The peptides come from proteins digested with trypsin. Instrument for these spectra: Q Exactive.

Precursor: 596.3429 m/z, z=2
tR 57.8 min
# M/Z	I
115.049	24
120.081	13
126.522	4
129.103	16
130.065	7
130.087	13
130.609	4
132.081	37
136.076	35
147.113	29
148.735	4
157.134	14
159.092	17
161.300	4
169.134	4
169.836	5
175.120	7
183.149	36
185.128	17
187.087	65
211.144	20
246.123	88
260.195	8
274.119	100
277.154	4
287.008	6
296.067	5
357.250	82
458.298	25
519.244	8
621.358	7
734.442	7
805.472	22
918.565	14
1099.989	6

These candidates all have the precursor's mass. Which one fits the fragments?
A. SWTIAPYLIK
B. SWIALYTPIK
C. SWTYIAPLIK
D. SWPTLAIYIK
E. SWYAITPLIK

B - SWIALYTPIK.

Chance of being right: 99%
Assigned peaks:
274.119  b2
246.123  a2
357.250  y3
183.149  internal-PI-CO
136.076  imm(Y)
147.113  y1
458.298  y4
805.472  y7
211.144  internal-PI
159.092  imm(W)
185.128  internal-IA
129.103  y1-H2O
157.134  internal-IA-CO
918.565  y8
130.087  y1-NH3
260.195  y2
621.358  y5
734.442  y6
277.154  internal-LY